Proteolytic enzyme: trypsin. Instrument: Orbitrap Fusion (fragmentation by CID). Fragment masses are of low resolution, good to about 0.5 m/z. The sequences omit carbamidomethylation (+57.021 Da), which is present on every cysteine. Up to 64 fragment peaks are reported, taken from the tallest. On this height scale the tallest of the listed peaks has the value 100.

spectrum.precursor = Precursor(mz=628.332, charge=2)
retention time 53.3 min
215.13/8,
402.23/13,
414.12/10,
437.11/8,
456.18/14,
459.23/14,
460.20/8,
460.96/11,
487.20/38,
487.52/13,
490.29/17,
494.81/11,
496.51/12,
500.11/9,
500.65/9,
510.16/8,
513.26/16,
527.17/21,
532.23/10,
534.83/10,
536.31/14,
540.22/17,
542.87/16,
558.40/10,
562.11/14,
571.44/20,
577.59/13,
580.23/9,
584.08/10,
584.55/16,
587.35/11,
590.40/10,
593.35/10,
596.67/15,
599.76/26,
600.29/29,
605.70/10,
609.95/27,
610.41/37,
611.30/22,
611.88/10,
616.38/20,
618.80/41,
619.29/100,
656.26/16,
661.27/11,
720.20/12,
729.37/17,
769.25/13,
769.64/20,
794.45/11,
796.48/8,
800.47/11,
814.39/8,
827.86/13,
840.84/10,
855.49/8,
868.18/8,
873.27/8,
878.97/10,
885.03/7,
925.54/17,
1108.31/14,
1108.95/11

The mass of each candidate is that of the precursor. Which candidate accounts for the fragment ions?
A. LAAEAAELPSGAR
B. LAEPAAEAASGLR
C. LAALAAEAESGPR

A fits best.

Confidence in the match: 99%
Assignments: 456.18 b5, 487.20 y5, 510.16 b6-NH3, 527.17 b6, 536.31 y11++, 600.29 y6, 619.29 precursor-H2O++, 656.26 b7, 729.37 y7, 800.47 y8